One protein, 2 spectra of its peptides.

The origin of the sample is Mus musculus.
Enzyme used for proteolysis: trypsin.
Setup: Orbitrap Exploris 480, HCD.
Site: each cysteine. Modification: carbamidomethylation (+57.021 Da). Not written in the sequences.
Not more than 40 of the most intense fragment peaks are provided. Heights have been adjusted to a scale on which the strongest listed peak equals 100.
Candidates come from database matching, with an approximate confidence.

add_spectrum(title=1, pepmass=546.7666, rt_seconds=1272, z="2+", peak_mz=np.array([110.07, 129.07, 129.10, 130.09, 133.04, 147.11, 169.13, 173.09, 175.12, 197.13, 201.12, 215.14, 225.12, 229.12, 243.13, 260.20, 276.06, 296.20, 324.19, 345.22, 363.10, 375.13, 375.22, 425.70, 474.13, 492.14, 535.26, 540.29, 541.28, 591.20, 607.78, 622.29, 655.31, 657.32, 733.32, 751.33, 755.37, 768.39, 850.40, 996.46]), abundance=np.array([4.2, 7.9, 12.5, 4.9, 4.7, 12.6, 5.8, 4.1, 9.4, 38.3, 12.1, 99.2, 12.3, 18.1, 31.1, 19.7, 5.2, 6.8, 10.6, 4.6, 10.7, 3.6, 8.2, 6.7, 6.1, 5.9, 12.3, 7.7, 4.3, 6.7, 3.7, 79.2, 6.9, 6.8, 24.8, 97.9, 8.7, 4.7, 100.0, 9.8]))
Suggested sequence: EIVESCDLK (secure)
Peak labels: y1-H2O = 129.10, y1-NH3 = 130.09, C(cam) immonium = 133.04, y1 = 147.11, internal VE-CO = 201.12, a2 = 215.14, b2-H2O = 225.12, internal VE = 229.12, b2 = 243.13, y2 = 260.20, internal CD = 276.06, b3-H2O = 324.19, internal SCD = 363.10, y3 = 375.22, y7(2+) = 425.70, internal ESCD = 492.14, y4 = 535.26, y5 = 622.29, y6-H2O = 733.32, y6 = 751.33, y7 = 850.40

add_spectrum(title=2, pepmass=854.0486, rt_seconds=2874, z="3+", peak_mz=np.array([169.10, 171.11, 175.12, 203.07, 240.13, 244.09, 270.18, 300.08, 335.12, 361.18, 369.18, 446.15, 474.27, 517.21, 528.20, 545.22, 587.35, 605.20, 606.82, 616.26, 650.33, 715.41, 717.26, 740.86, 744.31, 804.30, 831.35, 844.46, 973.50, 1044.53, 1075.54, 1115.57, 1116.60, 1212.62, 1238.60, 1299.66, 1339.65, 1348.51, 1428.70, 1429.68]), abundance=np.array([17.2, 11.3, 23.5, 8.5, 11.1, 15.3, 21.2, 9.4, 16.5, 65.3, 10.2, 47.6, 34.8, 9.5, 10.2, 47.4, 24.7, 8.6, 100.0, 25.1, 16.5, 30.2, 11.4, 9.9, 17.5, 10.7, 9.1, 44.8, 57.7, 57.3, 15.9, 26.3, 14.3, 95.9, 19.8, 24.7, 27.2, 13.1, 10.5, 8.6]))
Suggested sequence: DSDQVAQSDGEESPAAEEQLLGER (secure)
Peak labels: internal PA = 169.10, internal VA = 171.11, y1 = 175.12, b2 = 203.07, internal PAA = 240.13, internal DQ = 244.09, b3-H2O = 300.08, y3 = 361.18, internal PAAE = 369.18, b4 = 446.15, y4 = 474.27, b5-NH3 = 528.20, b5 = 545.22, y5 = 587.35, y11(2+) = 606.82, b6 = 616.26, y12(2+) = 650.33, y6 = 715.41, b7 = 744.31, b8 = 831.35, y7 = 844.46, y8 = 973.50, y9 = 1044.53, y10 = 1115.57, y11 = 1212.62, y12 = 1299.66, b13 = 1348.51, y13 = 1428.70

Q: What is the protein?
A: Protein transport protein Sec31A (Sec31a, Q3UPL0).

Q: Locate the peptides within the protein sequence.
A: DSDQVAQSDGEESPAAEEQLLGER (519-542), EIVESCDLK (638-646).

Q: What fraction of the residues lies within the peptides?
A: Coverage by residue: 33 of 1230 (3%).